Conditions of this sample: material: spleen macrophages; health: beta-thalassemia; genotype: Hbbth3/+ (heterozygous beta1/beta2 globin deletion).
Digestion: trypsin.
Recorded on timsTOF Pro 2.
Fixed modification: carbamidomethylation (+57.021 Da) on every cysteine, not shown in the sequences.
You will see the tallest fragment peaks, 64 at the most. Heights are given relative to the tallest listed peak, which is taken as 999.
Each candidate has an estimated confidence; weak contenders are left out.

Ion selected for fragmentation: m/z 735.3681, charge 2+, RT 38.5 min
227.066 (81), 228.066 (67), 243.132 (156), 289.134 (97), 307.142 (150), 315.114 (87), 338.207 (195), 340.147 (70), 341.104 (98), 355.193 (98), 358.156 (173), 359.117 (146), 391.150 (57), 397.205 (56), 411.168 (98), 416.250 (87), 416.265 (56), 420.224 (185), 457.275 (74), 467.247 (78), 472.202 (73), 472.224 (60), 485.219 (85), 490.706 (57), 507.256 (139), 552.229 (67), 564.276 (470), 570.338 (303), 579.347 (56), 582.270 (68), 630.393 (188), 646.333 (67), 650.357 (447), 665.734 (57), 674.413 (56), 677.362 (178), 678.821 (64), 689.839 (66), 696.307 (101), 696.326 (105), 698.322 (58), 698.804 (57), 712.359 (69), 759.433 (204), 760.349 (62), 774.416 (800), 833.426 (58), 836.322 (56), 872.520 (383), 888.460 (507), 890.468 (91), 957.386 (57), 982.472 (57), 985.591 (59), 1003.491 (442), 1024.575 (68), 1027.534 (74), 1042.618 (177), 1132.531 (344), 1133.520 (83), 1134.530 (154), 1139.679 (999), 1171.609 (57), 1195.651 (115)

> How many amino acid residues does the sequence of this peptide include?
Residue count: 13.

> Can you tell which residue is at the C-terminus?
K = lysine.

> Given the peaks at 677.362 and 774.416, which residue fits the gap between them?
The difference is 97.054, which corresponds to proline (P), residue mass 97.053.

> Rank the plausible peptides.
[-17.0265]-QIIEDNPLGSLCK
Probability correct: 99%
Other contenders: none found

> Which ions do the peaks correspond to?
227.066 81 ?
228.066 67 ?
243.132 156 ?
289.134 97 y2-H2O+
307.142 150 y2+
315.114 87 ?
338.207 195 b3+
340.147 70 internal IED-H2O
341.104 98 ?
355.193 98 ?
358.156 173 internal IED
359.117 146 internal EDN
391.150 57 ?
397.205 56 ?
411.168 98 ?
416.250 87 ?
416.265 56 ?
420.224 185 y3+
457.275 74 ?
467.247 78 b4+
472.202 73 internal IEDN
472.224 60 ?
485.219 85 ?
490.706 57 ?
507.256 139 y4+
552.229 67 ?
564.276 470 y5+
570.338 303 ?
579.347 56 ?
582.270 68 b5+
630.393 188 ?
646.333 67 ?
650.357 447 ?
665.734 57 ?
674.413 56 ?
677.362 178 y6+
678.821 64 ?
689.839 66 ?
696.307 101 ?
696.326 105 b6+
698.322 58 ?
698.804 57 ?
712.359 69 ?
759.433 204 ?
760.349 62 ?
774.416 800 y7+
833.426 58 ?
836.322 56 ?
872.520 383 ?
888.460 507 y8+
890.468 91 ?
957.386 57 ?
982.472 57 ?
985.591 59 ?
1003.491 442 y9+
1024.575 68 ?
1027.534 74 ?
1042.618 177 ?
1132.531 344 y10+
1133.520 83 ?
1134.530 154 ?
1139.679 999 ?
1171.609 57 ?
1195.651 115 ?

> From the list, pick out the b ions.
b3, b4, b5 and b6.

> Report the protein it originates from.
1-phosphatidylinositol 4,5-bisphosphate phosphodiesterase gamma-2 (Plcg2, Q8CIH5), residues 838 to 850.

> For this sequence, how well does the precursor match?
Theoretical m/z 735.3689; mass error -1.0 ppm.